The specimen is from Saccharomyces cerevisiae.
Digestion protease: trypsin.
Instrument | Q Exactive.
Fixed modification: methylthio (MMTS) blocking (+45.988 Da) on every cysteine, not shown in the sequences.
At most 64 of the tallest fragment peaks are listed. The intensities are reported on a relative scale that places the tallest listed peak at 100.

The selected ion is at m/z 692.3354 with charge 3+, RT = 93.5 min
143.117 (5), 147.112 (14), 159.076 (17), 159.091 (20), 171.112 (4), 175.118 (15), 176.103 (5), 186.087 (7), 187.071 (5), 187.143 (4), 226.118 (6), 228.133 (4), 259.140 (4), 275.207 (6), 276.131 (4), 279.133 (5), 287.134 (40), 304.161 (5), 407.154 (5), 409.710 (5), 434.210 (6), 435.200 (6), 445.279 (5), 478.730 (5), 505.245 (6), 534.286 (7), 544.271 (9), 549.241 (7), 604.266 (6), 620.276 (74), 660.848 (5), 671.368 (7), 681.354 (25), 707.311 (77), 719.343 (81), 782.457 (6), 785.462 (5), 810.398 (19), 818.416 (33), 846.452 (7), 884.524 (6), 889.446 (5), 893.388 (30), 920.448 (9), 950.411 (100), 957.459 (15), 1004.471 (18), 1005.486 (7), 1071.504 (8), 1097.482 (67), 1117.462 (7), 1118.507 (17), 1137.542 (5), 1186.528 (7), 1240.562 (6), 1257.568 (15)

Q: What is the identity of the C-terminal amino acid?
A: Lysine [K].

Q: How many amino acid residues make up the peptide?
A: 18 amino acid residues.

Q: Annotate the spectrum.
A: y(1) +K = 147.112, y(2) +K = 275.207, y(5) +GSD = 534.286, y(6) +F = 681.354, y(7) +E = 810.398, y(8) +F = 957.459, y(9) +N = 1071.504, y(10) +D = 1186.528, y(11) +A = 1257.568, b(3) +RYN = 434.210, b(4) +A = 505.245, b(5) +D = 620.276, b(6) +V = 719.343, b(7) +V = 818.416, b(7)(2+) = 409.710, b(8) +A = 889.446, b(9) +D = 1004.471, b(10) +N = 1118.507, VA-CO internal = 143.117, AD-CO internal = 159.076, VA internal = 171.112, NA internal = 186.087, AD internal = 187.071, FGSD internal = 407.154

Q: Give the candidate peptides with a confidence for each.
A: RYNADVVADNFEFGSDKK, 0.99

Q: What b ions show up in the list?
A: b3, b4, b5, b6, b7, b8, b9 and b10.

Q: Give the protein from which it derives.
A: Vacuolar import and degradation protein 27 (VID27, P40157), residues 729 to 746.